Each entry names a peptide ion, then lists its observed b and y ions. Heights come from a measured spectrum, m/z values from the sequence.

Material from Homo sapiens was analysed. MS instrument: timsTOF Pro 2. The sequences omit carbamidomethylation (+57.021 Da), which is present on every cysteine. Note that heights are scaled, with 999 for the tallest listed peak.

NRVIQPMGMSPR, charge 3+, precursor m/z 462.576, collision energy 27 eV
271.151;210 b2, 272.172;85 y2, 306.185;352 b5 2+, 354.711;230 b6 2+, 359.204;342 y3, 370.220;556 b3, 388.183;624 y7 2+, 483.304;700 b4, 490.244;233 y4, 547.266;999 y5,
611.362;424 b5, 636.339;76 y11 2+, 678.306;329 y6, 775.359;276 y7, 839.456;194 b7, 896.477;164 b8

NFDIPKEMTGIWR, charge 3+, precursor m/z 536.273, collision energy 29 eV
262.119;204 b2, 361.198;238 y2, 377.146;75 b3, 474.282;373 y3, 490.230;204 b4, 510.768;328 y8 2+, 531.304;641 y4, 559.295;999 y9 2+, 587.282;332 b5, 615.837;302 y10 2+,
632.352;147 y5, 673.350;426 y11 2+, 715.377;177 b6, 746.884;494 y12 2+, 763.392;287 y6, 844.420;143 b7, 892.435;219 y7, 975.460;219 b8, 1020.530;234 y8, 1117.582;215 y9

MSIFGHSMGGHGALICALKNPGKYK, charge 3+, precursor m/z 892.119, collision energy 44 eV
479.232;376 b4, 536.254;496 b5, 589.821;517 y10 2+, 592.345;255 y5, 673.313;283 b6, 692.318;673 b14 2+, 706.388;999 y6, 738.424;567 y13 2+, 748.860;595 b15 2+, 760.345;397 b7,
834.483;545 y7, 835.464;623 y15 2+, 863.975;531 y16 2+, 892.485;758 y17 2+, 1001.522;383 y19 2+, 1018.604;468 y9, 1042.005;432 b20 2+, 1070.051;673 y20 2+, 1098.562;163 y21 2+, 1119.042;574 b22 2+,
1172.096;581 y22 2+, 1178.635;276 y10, 1183.090;581 b23 2+, 1270.546;376 b13

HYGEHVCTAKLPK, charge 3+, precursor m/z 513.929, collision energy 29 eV
409.234;999 y7 2+, 592.269;548 b10 2+, 624.253;579 b5, 657.429;623 y6, 817.460;563 y7, 1053.587;338 y9

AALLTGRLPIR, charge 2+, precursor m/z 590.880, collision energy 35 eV
256.166;942 b3, 385.256;647 y3, 470.297;897 b5, 498.340;488 y4, 683.420;613 b7, 711.462;511 y6, 796.504;749 b8, 812.510;272 y7, 893.557;999 b9, 1006.641;851 b10

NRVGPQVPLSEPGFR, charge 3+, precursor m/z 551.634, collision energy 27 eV
326.680;546 b6 2+, 370.220;391 b3, 376.214;453 b7 2+, 379.209;453 y3, 424.741;330 b8 2+, 427.241;458 b4, 451.740;422 y8 2+, 476.262;376 y4, 524.294;474 b5, 605.304;371 y5,
652.353;602 b6, 692.336;896 y6, 751.421;458 b7, 805.420;561 y7, 902.473;999 y8, 1001.541;242 y9

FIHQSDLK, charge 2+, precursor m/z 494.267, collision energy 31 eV
260.197;608 y2, 398.219;508 b3, 462.256;520 y4, 526.277;999 b4, 590.314;427 y5, 727.373;444 y6, 728.336;608 b6, 840.457;187 y7, 841.420;140 b7

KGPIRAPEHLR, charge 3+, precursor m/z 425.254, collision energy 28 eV
288.203;209 y2, 326.182;259 y5 2+, 425.251;273 b8 2+, 425.262;284 y3, 439.751;429 y7 2+, 544.820;373 y9 2+, 550.322;267 b10 2+, 554.305;406 y4, 573.331;999 y10 2+, 651.357;223 y5,
722.394;150 y6

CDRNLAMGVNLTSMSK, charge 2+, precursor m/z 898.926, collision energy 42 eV
365.185;666 y3, 553.265;638 y5, 730.330;742 b6, 780.392;961 y7, 861.371;428 b7, 918.392;657 b8, 936.482;514 y9, 1017.460;514 b9, 1067.522;999 y10, 1138.559;352 y11,
1244.587;209 b11, 1432.667;466 b13

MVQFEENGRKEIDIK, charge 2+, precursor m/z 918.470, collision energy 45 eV
260.197;999 y2, 375.224;546 y3, 488.308;732 y4, 617.350;407 y5, 635.286;360 b5, 1072.611;267 y9, 1219.589;883 b10, 1348.631;221 b11, 1477.765;232 y12, 1576.742;105 b13

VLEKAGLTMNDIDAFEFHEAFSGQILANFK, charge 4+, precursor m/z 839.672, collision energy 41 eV
213.160;314 b2, 294.181;594 y2, 342.202;611 b3, 408.224;114 y3, 479.261;268 y4, 529.289;428 b10 2+, 541.334;394 b5, 586.803;525 b11 2+, 592.345;120 y5, 598.356;263 b6,
700.858;268 b13 2+, 705.429;154 y6, 711.440;468 b7, 731.378;999 y13 2+, 736.377;491 b14 2+, 804.912;160 y14 2+, 812.488;314 b8, 833.488;137 y7, 869.433;342 y15 2+, 890.509;57 y8,
942.968;440 y16 2+, 943.528;679 b9, 977.541;303 y9, 978.486;325 y17 2+, 1016.496;228 b18 2+, 1036.000;497 y18 2+, 1057.571;217 b10, 1092.542;525 y19 2+, 1116.536;308 b20 2+, 1124.610;188 y10,
1150.055;411 y20 2+, 1172.598;280 b11, 1190.070;285 b21 2+, 1195.647;394 y11, 1207.077;445 y21 2+, 1323.121;388 y23 2+, 1324.690;285 y12, 1326.126;303 b24 2+, 1400.709;291 b13, 1443.692;365 y26 2+,
1474.729;194 b27 2+

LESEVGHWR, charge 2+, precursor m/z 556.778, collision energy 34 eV
243.134;356 b2, 330.166;228 b3, 361.198;228 y2, 459.209;275 b4, 498.257;217 y3, 555.279;246 y4, 654.347;500 y5, 752.357;180 b7, 783.390;268 y6, 870.422;999 y7,
999.464;217 y8